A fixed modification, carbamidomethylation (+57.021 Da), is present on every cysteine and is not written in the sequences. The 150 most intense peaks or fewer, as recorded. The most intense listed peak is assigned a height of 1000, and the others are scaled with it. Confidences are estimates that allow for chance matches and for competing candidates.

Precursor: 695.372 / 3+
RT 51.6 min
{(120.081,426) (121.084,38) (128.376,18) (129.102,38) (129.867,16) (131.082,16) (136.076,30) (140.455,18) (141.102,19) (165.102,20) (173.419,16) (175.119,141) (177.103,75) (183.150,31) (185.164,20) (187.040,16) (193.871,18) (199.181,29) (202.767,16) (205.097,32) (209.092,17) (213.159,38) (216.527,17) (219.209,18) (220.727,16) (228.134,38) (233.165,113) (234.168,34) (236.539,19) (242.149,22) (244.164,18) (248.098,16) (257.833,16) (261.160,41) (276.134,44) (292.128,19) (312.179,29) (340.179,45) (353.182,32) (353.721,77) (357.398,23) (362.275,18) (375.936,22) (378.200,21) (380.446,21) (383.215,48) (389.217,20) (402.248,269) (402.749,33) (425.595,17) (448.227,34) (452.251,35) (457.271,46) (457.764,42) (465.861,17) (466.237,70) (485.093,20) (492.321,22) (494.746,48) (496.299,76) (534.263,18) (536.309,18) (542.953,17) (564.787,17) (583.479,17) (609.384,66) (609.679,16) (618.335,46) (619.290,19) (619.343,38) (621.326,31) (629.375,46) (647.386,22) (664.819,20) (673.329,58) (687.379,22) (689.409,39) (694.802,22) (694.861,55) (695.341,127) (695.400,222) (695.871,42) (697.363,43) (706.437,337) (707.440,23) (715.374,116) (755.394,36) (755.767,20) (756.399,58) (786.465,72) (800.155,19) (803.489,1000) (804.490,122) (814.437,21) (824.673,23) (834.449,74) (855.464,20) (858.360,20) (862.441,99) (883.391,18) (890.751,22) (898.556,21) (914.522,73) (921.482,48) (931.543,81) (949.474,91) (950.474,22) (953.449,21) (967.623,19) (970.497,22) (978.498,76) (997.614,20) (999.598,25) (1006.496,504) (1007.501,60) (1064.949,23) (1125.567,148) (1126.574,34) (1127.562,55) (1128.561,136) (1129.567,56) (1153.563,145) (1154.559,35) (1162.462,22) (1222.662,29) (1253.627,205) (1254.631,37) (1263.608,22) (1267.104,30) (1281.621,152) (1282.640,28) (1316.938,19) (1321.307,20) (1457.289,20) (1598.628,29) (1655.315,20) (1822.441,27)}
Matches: {"RPVTSSSFSGFQPPLLAHR": "confident, 99%"}
Mods: none | Theoretical neutral mass: 2083.0963 Da | Share of listed intensity explained: 66% | Bonds covered: 12 of 18 | Protein match: Differentially expressed in FDCP 6 homolog (DEF6, Q9H4E7) | Position in protein: 560-578 | Organism: Homo sapiens | Stretches of unproven order: R1-S7
Annotation: 120.081 is immonium F | 121.084 is immonium F iso1 | 175.119 is y1 | 177.103 is int GF-CO | 205.097 is int GF | 276.134 is int FQ | 292.128 is int FSG | 312.179 is y2 | 353.721 is y6 2+ | 383.215 is y3 | 402.248 is y7 2+ | 402.749 is y7 2+ iso1 | 457.764 is y8-NH3 2+ | 466.237 is b9-H2O 2+ | 492.321 is int PPLLA | 494.746 is b10-H2O 2+ | 496.299 is y4 | 609.384 is y5 | 629.375 is int PPLLAH | 687.379 is a7 | 689.409 is y6-NH3 | 697.363 is b7-H2O | 706.437 is y6 | 707.440 is y6 iso1 | 715.374 is b7 | 786.465 is y7-NH3 | 803.489 is y7 | 804.490 is y7 iso1 | 834.449 is a8 | 862.441 is b8 | 914.522 is y8-NH3 | 921.482 is a9 | 931.543 is y8 | 949.474 is b9 | 950.474 is b9 iso1 | 978.498 is a10 | 1006.496 is b10 | 1007.501 is b10 iso1 | 1125.567 is a11 | 1126.574 is a11 iso1 | 1153.563 is b11 | 1154.559 is b11 iso1 | 1222.662 is y11 | 1253.627 is a12 | 1254.631 is a12 iso1 | 1263.608 is b12-H2O | 1281.621 is b12

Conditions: The sample derives from Homo sapiens. Conditions of this sample: clinical group: histologically normal; time: adult; material: CD4+ T cells; extract: basic reversed-phase peptide fractionation; method: basic reversed-phase fractionation, LTQ Orbitrap Elite; fraction: 02. Digestion protease: trypsin. Fragmented using HCD.